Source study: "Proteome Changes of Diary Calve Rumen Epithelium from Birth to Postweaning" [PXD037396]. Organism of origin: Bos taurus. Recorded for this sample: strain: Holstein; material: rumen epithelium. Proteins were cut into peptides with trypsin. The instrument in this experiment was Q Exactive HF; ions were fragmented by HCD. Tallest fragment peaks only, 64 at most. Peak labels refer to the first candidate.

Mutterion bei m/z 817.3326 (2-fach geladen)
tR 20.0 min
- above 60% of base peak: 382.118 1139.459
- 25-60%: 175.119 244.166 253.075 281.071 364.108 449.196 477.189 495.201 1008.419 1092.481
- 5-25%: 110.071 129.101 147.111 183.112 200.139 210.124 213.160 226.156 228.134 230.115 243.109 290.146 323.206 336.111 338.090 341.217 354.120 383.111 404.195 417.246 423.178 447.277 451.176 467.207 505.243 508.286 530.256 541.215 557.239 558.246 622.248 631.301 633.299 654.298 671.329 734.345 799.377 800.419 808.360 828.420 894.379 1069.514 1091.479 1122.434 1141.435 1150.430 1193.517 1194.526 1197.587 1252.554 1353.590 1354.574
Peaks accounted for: 382.118 is b_3 | 1139.459 is y_9 | 281.071 is b_2 | 244.166 is y_2 | 364.108 is b_3-18 | 1008.419 is y_8 | 253.075 is a_2 | 495.201 is b_4 | 477.189 is b_4-18 | 467.207 is a_4 | 1252.554 is y_10 | 404.195 is y_3 | 894.379 is y_7 | 734.345 is y_6 | 147.111 is y_1 | 1353.590 is y_11 | 129.101 is y_1-18 | 230.115 is int TQ | 226.156 is y_2-18 | 505.243 is y_4 | 354.120 is a_3 | 110.071 is immonium H | 633.299 is y_5 | 1122.434 is y_9-17
First choice: C[Pyro-carbamidomethyl]HTIMNC[Carbamidomethyl]TQTC[Carbamidomethyl]PK (confidence 75%)
Neutral mass: 1632.651 Da